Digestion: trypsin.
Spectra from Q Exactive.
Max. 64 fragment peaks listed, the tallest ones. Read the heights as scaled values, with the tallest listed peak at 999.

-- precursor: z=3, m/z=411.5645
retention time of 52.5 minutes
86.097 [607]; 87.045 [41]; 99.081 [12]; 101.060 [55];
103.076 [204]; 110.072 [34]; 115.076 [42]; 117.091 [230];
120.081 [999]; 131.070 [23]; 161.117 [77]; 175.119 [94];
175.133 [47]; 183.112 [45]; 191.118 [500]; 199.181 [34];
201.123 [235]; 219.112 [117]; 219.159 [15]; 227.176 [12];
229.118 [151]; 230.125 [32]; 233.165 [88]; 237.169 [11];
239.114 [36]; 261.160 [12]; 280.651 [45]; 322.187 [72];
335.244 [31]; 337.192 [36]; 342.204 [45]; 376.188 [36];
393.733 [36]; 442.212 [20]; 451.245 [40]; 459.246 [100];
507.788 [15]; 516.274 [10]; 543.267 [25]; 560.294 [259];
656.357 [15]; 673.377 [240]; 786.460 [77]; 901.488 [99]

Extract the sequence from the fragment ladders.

Precursor m/z = 411.5645, charge = 3+, neutral mass = 1231.672 Da.

y series, C-terminal residue first, counted from water plus a proton (19.018):
y1 175.119: +156.101 = R
y2 322.187: +147.068 = F
y3 459.246: +137.059 = H
y4 560.294: +101.048 = T
y5 673.377: +113.083 = L/I
y6 786.460: +113.083 = L/I
y7 901.488: +115.028 = D
What is left from the last y ion to MH+: 331.19 = a gap that this step does not resolve

These singly charged ions give only part of the sequence: [331.19 Da]DLLTHFR. Any L could be I.

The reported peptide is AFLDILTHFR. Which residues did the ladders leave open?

331.19: AFL, 331.190 by calculation
The whole peptide comes to 1231.671 Da, against 1231.672 measured.

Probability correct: 0.99
Labelled peaks: Imm-L/I (86.097) | Imm-H (110.072) | Imm-F (120.081) | y1 (175.119) | a2 (191.118) | internal IL-28 (199.181) | internal LD-28 (201.123) | b2 (219.112) | internal IL (227.176) | internal LD (229.118) | y3^2 (230.125) | internal FL-28 (233.165) | internal TH (239.114) | internal FL (261.160) | y4^2 (280.651) | y2 (322.187) | y5^2 (337.192) | internal LDI (342.204) | internal FLD (376.188) | y6^2 (393.733) | y7^2 (451.245) | y3 (459.246) | y8^2 (507.788) | y4-17 (543.267) | y4 (560.294) | y5-17 (656.357) | y5 (673.377) | y6 (786.460) | y7 (901.488)